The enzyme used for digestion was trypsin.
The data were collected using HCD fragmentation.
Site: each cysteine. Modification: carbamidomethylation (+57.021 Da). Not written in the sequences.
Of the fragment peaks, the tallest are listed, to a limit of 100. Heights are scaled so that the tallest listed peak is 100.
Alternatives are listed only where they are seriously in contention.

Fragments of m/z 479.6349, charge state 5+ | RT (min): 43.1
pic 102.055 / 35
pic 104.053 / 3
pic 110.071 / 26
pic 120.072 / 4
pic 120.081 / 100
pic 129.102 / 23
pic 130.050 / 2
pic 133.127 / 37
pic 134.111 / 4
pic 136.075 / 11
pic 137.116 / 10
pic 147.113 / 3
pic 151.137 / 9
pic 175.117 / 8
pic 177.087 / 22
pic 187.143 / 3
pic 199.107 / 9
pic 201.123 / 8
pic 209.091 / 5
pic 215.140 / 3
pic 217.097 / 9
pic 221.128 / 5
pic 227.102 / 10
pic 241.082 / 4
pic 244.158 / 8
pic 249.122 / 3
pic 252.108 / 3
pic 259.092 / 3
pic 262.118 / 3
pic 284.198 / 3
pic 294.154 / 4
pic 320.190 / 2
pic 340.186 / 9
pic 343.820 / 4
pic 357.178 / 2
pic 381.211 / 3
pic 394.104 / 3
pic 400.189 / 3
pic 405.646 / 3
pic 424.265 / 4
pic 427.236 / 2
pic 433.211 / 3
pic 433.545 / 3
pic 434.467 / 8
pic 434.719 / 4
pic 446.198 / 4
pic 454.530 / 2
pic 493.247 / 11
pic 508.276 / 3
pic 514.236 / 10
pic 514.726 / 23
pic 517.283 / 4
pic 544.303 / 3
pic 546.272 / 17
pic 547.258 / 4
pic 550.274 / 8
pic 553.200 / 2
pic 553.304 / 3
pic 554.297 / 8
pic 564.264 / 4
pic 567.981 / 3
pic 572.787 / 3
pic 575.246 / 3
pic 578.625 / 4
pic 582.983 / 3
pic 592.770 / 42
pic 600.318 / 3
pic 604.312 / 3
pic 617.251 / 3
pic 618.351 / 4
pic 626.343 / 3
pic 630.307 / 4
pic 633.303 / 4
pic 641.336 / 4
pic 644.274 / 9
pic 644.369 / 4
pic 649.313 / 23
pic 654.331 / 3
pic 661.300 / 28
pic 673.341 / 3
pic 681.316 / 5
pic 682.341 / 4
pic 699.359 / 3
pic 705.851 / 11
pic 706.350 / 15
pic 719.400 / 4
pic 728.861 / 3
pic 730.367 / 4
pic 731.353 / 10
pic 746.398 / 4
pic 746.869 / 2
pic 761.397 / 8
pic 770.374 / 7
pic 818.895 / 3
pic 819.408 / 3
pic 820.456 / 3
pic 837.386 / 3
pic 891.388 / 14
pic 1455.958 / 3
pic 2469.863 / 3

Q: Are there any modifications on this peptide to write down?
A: The answer is no.

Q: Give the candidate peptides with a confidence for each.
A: FNERNPPELIGVHCTHGFNR
Probability: 0.99

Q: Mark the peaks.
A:
102.055: E immonium
110.071: H immonium
120.081: F immonium
175.117: y1
199.107: int. PE-CO
209.091: int. PE-H2O
227.102: int. PE
262.118: b2
284.198: int. LIG
294.154: int. GVH
340.186: int. PEL
357.178: y6-H2O++
400.189: int. NER
433.211: y11+++
433.545: y11+++ isotope
446.198: y7++
493.247: y4
514.236: int. NERN
514.726: y8++
546.272: y14+++
547.258: b4
564.264: y9++
578.625: y15+++
592.770: y10++
630.307: y5
644.274: b5-NH3
649.313: y11++
661.300: b5
705.851: y12++
706.350: y12++ isotope
731.353: y6
770.374: y13++
818.895: y14++
837.386: b7-H2O
891.388: y7

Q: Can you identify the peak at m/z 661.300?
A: m/z: 661.300 | Ion: b5 | Description: the first 5 residues (FNERN), charge 1+

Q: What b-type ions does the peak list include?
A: b2, b4 and b5.

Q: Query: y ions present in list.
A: y1, y4, y5, y6, y7, y8, y9, y10, y11, y12, y13, y14 and y15.

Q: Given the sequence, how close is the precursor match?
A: The deviation from the calculated m/z of 479.6362 is -2.8 ppm.